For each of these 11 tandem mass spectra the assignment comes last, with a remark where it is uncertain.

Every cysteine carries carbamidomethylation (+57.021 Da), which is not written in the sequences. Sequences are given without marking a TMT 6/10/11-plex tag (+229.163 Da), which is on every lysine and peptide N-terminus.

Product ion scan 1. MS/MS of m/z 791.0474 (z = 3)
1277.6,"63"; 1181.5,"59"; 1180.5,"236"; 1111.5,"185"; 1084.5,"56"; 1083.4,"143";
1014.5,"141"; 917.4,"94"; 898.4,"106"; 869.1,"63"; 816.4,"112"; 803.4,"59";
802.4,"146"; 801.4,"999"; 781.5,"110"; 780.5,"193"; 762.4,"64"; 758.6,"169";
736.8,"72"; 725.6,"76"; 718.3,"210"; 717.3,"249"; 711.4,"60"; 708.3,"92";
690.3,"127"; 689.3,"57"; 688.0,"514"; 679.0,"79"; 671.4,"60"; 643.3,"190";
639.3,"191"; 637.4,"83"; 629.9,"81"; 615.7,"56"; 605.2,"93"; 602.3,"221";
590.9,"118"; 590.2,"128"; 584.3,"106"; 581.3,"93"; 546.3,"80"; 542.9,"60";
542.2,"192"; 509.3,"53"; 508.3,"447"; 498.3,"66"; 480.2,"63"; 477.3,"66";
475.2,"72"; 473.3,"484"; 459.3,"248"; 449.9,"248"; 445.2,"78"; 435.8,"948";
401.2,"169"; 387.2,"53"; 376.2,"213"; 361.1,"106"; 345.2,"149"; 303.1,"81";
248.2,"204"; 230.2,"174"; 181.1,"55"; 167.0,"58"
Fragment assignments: 376.2 (y1), 473.3 (y2), 602.3 (y3), 717.3 (y4), 816.4 (y5), 917.4 (y6), 459.3 (y6^2), 1014.5 (y7), 736.8 (y11^2), 345.2 (b1), 508.3 (b2), 605.2 (b3), 584.3 (y3-H2O), 542.2 (y8-H3PO4^2), 1277.6 (y10-H3PO4), 801.4 (b5-H3PO4), 898.4 (b6-H3PO4), 480.2 (a2), 690.3 (a4), 688.0 (y11-H3PO4^2 or y10^2), 758.6 (parent-H3PO4^3), 509.3 (b2 iso1), 802.4 (b5-H3PO4 iso1)
Candidate sequences:
1) DYPLT[Phospho]PPPS[Phospho]PTVDEPK	0.98
Mods: phosphorylation on T5 and phosphorylation on S9 | Share of listed intensity explained: 49% | Protein: Intermembrane lipid transfer protein VPS13D (VPS13D, Q5THJ4) | Location: 1757-1772

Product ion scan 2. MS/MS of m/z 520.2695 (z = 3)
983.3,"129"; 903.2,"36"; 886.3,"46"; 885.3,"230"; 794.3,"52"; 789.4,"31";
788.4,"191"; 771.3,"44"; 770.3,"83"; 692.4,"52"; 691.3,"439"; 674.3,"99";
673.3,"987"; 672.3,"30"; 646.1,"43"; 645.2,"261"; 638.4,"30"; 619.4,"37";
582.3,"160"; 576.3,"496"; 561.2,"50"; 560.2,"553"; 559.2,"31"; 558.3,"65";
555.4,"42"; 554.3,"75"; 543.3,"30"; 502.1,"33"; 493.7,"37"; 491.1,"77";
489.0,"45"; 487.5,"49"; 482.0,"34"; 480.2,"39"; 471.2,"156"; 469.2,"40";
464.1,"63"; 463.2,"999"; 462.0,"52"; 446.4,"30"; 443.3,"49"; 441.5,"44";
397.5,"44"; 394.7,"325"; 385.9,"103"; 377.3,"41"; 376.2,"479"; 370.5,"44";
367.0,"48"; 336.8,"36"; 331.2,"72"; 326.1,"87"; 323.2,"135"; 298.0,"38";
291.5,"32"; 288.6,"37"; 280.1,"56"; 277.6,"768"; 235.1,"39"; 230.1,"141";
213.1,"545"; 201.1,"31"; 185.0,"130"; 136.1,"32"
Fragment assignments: 376.2 (y1), 576.3 (y3), 691.3 (y4), 788.4 (y5), 394.7 (y5^2), 331.2 (b1), 491.1 (b2), 983.3 (b6), 558.3 (y3-H2O), 560.2 (b3-H3PO4), 673.3 (b4-H3PO4), 770.3 (b5-H3PO4), 885.3 (b6-H3PO4), 543.3 (b8-H3PO4^2), 385.9 (b5-H3PO4^2 or y5-H2O^2), 463.2 (y2 or a2), 377.3 (y1 iso1), 559.2 (y3-H2O iso1), 561.2 (b3-H3PO4 iso1), 674.3 (b4-H3PO4 iso1), 692.4 (y4 iso1), 789.4 (y5 iso1), 886.3 (b6-H3PO4 iso1)
Candidate sequences:
1) TCS[Phospho]LPDLSK	0.99
Mods: phosphorylation on S3 | Share of listed intensity explained: 60% | Protein: Serine/threonine-protein kinase Nek1 (NEK1, Q96PY6) | Location: 1050-1058

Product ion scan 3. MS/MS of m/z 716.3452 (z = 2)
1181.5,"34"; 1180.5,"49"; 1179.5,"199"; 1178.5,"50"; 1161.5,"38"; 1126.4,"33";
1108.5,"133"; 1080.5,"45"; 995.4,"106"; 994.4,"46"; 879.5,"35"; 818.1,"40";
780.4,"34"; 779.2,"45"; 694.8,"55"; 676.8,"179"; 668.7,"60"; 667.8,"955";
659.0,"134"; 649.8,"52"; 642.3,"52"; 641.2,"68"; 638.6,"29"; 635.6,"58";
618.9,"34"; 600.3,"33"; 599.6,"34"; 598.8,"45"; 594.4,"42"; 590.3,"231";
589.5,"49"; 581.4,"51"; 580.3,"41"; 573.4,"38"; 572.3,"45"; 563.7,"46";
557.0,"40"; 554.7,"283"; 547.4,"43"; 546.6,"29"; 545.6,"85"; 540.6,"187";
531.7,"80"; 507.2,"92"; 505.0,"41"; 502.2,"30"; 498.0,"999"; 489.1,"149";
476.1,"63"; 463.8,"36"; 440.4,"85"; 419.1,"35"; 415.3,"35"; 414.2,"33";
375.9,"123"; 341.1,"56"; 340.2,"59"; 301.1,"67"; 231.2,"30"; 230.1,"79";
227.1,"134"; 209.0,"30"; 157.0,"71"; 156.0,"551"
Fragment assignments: 156.0 (y1), 227.1 (y2), 340.2 (y3), 301.1 (b1), 414.2 (b2), 572.3 (b4), 489.1 (b7^2), 209.0 (y2-H2O), 879.5 (b7-H3PO4), 440.4 (b7-H3PO4^2), 994.4 (b8-H3PO4), 498.0 (b8-H3PO4^2), 1178.5 (b10-H3PO4), 667.8 (parent-H3PO4^2)
Candidate sequences:
1) ALSASHT[Phospho]DLAH	0.90
2) ALS[Phospho]ASHTDLAH	0.10
Mods: phosphorylation on T7 | Share of listed intensity explained: 48%

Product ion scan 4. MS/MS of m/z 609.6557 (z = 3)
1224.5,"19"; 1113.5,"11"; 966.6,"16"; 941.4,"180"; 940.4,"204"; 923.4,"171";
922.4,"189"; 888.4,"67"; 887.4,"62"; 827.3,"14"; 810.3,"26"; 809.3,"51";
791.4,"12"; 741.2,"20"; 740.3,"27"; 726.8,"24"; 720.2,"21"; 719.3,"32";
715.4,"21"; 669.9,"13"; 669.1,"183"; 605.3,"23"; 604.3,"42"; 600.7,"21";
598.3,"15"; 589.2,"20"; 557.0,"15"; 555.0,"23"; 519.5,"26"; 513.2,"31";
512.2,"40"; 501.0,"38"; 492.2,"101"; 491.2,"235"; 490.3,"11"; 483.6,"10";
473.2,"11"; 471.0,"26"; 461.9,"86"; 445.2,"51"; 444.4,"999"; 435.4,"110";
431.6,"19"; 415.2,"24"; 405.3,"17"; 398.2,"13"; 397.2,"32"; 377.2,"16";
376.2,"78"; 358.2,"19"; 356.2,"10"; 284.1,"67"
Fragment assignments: 376.2 (y1), 491.2 (y2), 604.3 (y3), 719.3 (y4), 887.4 (y6), 444.4 (y6^2), 501.0 (y7^2), 600.7 (y9^2), 740.3 (b4), 827.3 (b5), 940.4 (b6), 669.1 (b10^2), 726.8 (b11^2), 435.4 (y6-H2O^2), 809.3 (b5-H2O), 922.4 (b6-H2O), 461.9 (b6-H2O^2), 377.2 (y1 iso1), 492.2 (y2 iso1), 810.3 (b5-H2O iso1)
Candidate sequences:
1) TS[Phospho]EISIPADLDK	0.75
2) T[Phospho]SEISIPADLDK	0.20
Protein: Utrophin (UTRN, P46939) | Location: 2222-2233

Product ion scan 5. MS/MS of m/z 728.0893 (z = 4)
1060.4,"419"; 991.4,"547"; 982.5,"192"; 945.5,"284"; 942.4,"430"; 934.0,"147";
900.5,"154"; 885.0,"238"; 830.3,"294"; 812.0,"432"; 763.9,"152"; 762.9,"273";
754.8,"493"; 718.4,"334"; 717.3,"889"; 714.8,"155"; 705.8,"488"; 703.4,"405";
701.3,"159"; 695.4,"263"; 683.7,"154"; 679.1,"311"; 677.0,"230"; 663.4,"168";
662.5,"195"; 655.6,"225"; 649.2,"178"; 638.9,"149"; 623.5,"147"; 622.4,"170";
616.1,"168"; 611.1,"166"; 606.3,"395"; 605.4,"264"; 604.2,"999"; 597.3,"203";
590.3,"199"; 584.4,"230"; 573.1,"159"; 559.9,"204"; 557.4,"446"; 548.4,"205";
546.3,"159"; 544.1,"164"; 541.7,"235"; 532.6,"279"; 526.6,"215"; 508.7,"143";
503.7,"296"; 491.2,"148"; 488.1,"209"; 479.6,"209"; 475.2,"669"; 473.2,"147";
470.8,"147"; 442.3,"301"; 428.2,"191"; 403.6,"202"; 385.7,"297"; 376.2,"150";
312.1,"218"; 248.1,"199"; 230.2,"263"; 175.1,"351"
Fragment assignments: 175.1 (y1), 312.1 (y2), 475.2 (y3), 604.2 (y4), 717.3 (y5), 830.3 (y6), 945.5 (y7), 473.2 (y7^2), 1060.4 (y8), 491.2 (b4^2), 606.3 (b6^2), 385.7 (b3-H3PO4^2), 442.3 (b4-H3PO4^2), 557.4 (b6-H3PO4^2), 754.8 (b9-H3PO4^2), 812.0 (b10-H3PO4^2), 934.0 (b12-H3PO4^2), 991.4 (b13-H3PO4^2), 703.4 (parent-H3PO4^4), 605.4 (y4 iso1), 718.4 (y5 iso1)
Candidate sequences:
1) KNS[Phospho]ITEIS[Phospho]DNEDDLLEYHR	0.98
Mods: phosphorylation on S3 and phosphorylation on S8 | Share of listed intensity explained: 48% | Protein: Pleckstrin homology-like domain family B member 1 (PHLDB1, Q86UU1) | Location: 576-594

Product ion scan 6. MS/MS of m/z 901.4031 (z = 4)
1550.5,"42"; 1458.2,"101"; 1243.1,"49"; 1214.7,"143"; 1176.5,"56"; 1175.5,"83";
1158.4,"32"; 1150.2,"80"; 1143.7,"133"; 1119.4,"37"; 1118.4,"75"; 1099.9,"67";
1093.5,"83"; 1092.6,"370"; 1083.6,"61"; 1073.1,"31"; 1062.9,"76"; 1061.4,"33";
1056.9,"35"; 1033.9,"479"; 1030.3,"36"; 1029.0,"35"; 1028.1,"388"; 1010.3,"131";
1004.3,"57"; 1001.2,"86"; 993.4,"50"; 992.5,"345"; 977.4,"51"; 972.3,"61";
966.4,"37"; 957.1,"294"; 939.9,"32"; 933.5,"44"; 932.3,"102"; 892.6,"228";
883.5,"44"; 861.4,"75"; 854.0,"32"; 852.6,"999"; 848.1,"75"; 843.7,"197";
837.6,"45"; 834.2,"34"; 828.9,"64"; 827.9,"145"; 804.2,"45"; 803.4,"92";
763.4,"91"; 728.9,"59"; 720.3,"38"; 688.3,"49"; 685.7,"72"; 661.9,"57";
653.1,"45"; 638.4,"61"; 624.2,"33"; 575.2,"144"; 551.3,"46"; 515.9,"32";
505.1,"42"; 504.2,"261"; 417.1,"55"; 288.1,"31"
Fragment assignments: 417.1 (y3), 504.2 (y4), 575.2 (y5), 688.3 (y6), 803.4 (y7), 932.3 (y8), 1061.4 (y9), 1118.4 (y10), 1175.5 (y11), 515.9 (b5^2), 763.4 (b9^2), 827.9 (b10^2), 892.6 (b11^2), 957.1 (b12^2), 992.5 (b13^2), 1028.1 (b14^2), 1092.6 (b15^2), 1150.2 (b16^2), 1214.7 (b17^2), 1458.2 (b22^2), 1158.4 (y11-NH3), 843.7 (b11-H3PO4^2), 505.1 (y4 iso1), 1119.4 (y10 iso1), 1176.5 (y11 iso1)
Candidate sequences:
1) KAEENAS[Phospho]QEEEEAAEDEGGEEDLASELR	0.99
Mods: phosphorylation on S7 | Share of listed intensity explained: 50% | Protein: Zinc fingers and homeoboxes protein 3 (ZHX3, Q9H4I2) | Location: 674-701

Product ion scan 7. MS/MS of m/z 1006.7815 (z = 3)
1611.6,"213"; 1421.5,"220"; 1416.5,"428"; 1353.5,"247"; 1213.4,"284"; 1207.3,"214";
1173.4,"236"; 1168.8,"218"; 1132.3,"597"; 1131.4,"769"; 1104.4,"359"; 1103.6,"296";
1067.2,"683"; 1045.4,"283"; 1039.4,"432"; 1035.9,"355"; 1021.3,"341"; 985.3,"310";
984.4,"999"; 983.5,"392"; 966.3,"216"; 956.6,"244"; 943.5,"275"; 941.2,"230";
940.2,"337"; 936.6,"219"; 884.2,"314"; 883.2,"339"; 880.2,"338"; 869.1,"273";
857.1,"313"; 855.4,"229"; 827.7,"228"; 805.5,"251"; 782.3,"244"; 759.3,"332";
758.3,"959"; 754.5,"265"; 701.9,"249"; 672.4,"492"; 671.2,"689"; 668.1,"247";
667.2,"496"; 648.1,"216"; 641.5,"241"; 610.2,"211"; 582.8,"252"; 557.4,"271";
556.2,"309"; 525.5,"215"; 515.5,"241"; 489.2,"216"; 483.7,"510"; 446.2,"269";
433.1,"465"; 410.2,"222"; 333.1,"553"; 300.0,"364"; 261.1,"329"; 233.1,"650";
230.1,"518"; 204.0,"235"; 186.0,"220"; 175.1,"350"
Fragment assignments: 175.1 (y1), 333.1 (y3), 446.2 (y4), 671.2 (y6), 758.3 (y7), 1103.6 (y10), 610.2 (b4), 667.2 (b5), 883.2 (b7), 984.4 (b8), 1131.4 (b9), 556.2 (y5-H2O), 805.5 (y14-H2O^2), 966.3 (b8-H2O), 668.1 (b5 iso1), 759.3 (y7 iso1), 985.3 (b8 iso1), 1132.3 (b9 iso1)
Candidate sequences:
1) GPPEGSETM[Oxidation]PYIDES[Phospho]PTM[Oxidation]SPQLSAR	0.95
Mods: oxidation on M9, phosphorylation on S15 and oxidation on M18 | Share of listed intensity explained: 36% | Protein: Active breakpoint cluster region-related protein (ABR, Q12979) | Location: 39-63

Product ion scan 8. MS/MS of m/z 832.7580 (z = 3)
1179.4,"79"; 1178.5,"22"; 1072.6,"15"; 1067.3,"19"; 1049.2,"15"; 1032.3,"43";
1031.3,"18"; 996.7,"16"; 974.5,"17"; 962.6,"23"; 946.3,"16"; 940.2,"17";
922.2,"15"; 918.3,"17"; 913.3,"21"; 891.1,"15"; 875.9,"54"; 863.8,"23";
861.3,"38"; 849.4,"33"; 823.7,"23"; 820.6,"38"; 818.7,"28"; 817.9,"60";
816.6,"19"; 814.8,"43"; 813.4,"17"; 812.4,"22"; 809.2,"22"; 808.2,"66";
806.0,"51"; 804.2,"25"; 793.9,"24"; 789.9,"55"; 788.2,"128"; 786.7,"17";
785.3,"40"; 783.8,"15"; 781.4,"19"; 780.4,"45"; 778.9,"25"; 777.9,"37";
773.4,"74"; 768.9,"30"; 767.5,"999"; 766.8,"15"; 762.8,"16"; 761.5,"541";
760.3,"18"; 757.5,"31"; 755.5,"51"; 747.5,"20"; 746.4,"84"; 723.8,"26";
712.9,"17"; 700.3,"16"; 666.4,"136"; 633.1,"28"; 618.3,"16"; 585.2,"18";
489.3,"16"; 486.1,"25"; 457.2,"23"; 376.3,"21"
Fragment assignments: 376.3 (y1), 746.4 (y4), 666.4 (y7^2), 780.4 (y9^2), 761.5 (b9^2), 875.9 (b11^2), 457.2 (b3-H3PO4), 747.5 (y4 iso1)
Candidate sequences:
1) SAS[Phospho]QSS[Phospho]LDKLDQELK	0.30
2) S[Phospho]ASQSS[Phospho]LDKLDQELK	0.20
3) SASQS[Phospho]S[Phospho]LDKLDQELK	0.20
4) SAS[Phospho]QS[Phospho]SLDKLDQELK	0.15
Protein: C-Jun-amino-terminal kinase-interacting protein 4 (SPAG9, O60271) | Location: 728-742

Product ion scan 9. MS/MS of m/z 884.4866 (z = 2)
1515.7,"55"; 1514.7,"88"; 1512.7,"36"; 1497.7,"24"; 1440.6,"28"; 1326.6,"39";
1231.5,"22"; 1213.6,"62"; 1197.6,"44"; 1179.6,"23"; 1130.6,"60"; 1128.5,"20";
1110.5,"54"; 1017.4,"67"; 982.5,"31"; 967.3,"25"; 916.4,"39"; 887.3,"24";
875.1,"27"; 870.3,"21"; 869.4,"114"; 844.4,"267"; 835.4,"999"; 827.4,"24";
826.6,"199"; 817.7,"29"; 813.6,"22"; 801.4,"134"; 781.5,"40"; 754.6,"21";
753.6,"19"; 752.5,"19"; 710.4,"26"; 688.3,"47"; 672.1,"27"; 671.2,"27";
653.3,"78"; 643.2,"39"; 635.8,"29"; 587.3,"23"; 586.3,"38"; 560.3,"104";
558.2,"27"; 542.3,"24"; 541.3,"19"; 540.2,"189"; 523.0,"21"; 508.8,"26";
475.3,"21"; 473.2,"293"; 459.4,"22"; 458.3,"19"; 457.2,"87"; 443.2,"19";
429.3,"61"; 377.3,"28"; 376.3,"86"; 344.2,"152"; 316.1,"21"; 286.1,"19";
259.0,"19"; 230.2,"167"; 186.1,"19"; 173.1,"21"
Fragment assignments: 376.3 (y1), 473.2 (y2), 560.3 (y3), 688.3 (y4), 801.4 (y5), 916.4 (y6), 1017.4 (y7), 1130.6 (y8), 344.2 (b1), 457.2 (b2), 967.3 (b6), 542.3 (y3-H2O), 671.2 (y4-NH3), 1213.6 (y9-H3PO4), 1326.6 (y10-H3PO4), 540.2 (b3-H3PO4), 653.3 (b4-H3PO4), 869.4 (b6-H3PO4), 982.5 (b7-H3PO4), 1110.5 (b8-H3PO4), 1197.6 (b9-H3PO4), 316.1 (a1), 429.3 (a2), 835.4 (parent-H3PO4^2), 377.3 (y1 iso1), 458.3 (b2 iso1), 541.3 (b3-H3PO4 iso1), 870.3 (b6-H3PO4 iso1)
Candidate sequences:
1) NLT[Phospho]LTDLQSPK	0.85
2) NLTLT[Phospho]DLQSPK	0.15
Mods: phosphorylation on T3 | Share of listed intensity explained: 65% | Protein: 2-Hydroxyacid oxidase 2 (HAO2, Q9NYQ3) | Location: 176-186

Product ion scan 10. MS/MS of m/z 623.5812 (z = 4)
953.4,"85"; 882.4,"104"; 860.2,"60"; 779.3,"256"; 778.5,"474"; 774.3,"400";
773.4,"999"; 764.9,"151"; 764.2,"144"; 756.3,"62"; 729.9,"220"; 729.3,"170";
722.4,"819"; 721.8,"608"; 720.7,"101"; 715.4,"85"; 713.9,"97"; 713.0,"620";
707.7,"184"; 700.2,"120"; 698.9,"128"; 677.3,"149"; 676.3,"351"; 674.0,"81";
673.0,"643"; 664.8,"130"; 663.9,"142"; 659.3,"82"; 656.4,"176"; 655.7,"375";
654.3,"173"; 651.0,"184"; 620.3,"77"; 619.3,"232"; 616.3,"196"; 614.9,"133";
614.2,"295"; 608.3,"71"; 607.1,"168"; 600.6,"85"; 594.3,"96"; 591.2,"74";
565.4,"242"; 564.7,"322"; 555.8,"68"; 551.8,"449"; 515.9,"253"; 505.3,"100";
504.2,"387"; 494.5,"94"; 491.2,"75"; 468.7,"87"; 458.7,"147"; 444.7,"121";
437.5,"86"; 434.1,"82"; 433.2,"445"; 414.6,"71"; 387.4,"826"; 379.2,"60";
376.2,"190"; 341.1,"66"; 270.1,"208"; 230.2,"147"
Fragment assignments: 376.2 (y1), 433.2 (y2), 504.2 (y3), 619.3 (y4), 676.3 (y5), 773.4 (y6), 387.4 (y6^2), 468.7 (y7^2), 953.4 (y16^2), 564.7 (b6^2), 614.2 (b7^2), 721.8 (b9^2), 778.5 (b10^2), 659.3 (y5-NH3), 756.3 (y6-NH3), 379.2 (b3-H3PO4^2), 414.6 (b4-H3PO4^2), 515.9 (b6-H3PO4^2), 673.0 (b9-H3PO4^2), 713.0 (b9-H2O^2), 729.3 (b10-H3PO4^2), 434.1 (y2 iso1), 505.3 (y3 iso1), 620.3 (y4 iso1), 677.3 (y5 iso1), 774.3 (y6 iso1)
Candidate sequences:
1) KTS[Phospho]ASDVTNIYPGDAGK	0.70
2) KT[Phospho]SASDVTNIYPGDAGK	0.20
3) KTSAS[Phospho]DVTNIYPGDAGK	0.10
Protein: Rab3 GTPase-activating protein catalytic subunit (RAB3GAP1, Q15042) | Location: 535-551

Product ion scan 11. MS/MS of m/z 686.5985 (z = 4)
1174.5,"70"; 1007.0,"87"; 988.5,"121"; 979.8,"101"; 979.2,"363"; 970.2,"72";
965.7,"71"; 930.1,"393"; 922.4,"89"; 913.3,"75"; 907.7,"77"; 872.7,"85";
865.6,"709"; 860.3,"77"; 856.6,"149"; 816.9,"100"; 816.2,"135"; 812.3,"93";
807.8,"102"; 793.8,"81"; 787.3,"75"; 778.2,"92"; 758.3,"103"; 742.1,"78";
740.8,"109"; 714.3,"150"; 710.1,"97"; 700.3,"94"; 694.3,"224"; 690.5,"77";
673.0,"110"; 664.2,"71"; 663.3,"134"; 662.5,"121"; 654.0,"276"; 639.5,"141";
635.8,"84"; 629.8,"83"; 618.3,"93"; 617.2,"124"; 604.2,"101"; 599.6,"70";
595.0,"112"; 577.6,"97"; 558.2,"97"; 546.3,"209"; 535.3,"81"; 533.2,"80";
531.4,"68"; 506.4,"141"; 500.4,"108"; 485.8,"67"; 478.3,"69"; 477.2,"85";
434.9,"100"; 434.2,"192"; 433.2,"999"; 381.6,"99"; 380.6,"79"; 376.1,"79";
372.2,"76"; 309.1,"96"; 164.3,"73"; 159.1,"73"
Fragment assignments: 376.1 (y1), 433.2 (y2), 546.3 (y3), 617.2 (y4), 787.3 (y6), 673.0 (y16^3), 740.8 (y18^3), 807.8 (b11^2), 865.6 (b12^2), 922.4 (b13^2), 979.2 (b14^2), 758.3 (b5-H3PO4), 816.2 (b12-H3PO4^2), 930.1 (b14-H3PO4^2), 700.3 (a4), 629.8 (y10^2 or b9-H3PO4^2), 694.3 (y11^2 or b10-H3PO4^2), 434.2 (y2 iso1)
Candidate sequences:
1) T[Phospho]IGFQHFESEEDINVAALGK	0.65
2) TIGFQHFES[Phospho]EEDINVAALGK	0.30
Protein: Stabilin-2 (STAB2, Q8WWQ8) | Location: 2489-2508

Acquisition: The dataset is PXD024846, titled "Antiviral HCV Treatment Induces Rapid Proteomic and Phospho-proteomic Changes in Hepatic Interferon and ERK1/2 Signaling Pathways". The biological source of the sample is Homo sapiens. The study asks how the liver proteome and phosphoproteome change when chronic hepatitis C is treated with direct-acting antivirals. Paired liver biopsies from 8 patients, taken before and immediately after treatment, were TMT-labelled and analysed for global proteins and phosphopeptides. Recorded on Orbitrap Fusion. MS2 resolution: low (0.5 m/z tolerance).